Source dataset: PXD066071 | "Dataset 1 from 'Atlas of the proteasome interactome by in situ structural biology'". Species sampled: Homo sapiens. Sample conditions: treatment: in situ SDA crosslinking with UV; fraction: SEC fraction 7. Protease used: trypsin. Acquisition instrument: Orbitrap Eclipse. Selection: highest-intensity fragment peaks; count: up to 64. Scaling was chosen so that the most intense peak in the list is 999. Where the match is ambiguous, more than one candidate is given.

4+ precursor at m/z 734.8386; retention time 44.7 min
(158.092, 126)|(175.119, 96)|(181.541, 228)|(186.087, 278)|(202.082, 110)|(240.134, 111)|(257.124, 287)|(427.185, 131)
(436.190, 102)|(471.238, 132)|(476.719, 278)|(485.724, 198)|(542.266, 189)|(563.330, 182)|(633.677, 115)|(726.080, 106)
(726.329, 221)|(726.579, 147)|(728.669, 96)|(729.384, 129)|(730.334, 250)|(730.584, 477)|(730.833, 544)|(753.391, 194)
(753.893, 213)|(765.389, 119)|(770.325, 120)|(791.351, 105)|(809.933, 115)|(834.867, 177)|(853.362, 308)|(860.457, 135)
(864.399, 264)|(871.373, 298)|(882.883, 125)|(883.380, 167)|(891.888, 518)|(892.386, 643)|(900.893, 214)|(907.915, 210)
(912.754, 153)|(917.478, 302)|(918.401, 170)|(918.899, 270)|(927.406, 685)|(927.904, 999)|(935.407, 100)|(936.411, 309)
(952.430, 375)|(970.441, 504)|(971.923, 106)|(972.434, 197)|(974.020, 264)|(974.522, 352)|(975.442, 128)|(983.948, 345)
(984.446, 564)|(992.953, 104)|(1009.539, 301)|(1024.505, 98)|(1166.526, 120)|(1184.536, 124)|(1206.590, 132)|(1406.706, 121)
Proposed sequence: no peptide assigned
Observed mass: 2935.325 Da